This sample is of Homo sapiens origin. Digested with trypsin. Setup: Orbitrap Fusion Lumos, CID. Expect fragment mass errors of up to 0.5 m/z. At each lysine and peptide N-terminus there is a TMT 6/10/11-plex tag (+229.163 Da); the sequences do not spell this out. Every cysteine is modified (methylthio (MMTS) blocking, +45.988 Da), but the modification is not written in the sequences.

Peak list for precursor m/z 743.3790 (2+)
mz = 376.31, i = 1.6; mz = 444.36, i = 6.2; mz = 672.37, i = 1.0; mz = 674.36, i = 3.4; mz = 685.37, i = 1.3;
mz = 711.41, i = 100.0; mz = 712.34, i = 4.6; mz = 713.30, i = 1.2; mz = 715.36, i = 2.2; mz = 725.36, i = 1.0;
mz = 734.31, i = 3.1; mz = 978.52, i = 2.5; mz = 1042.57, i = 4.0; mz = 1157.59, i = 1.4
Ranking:
* VDGALCM(ox)EK, 90%
Chemical formula: C56[13C]8H110N12[15N]2O19S3; Monoisotopic mass: 1484.7443 Da; Bonds covered: 4 of 8; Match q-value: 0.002; Source protein: Hemopexin (HPX, P02790); Measured neutral mass: 1484.743 Da; Residues the ladder does not order: G3-L5, C6-E8
Ion assignments:
444.36 b2
1042.57 y7
734.31 precursor-H2O²⁺
376.31 y1
1157.59 y8
685.37 b5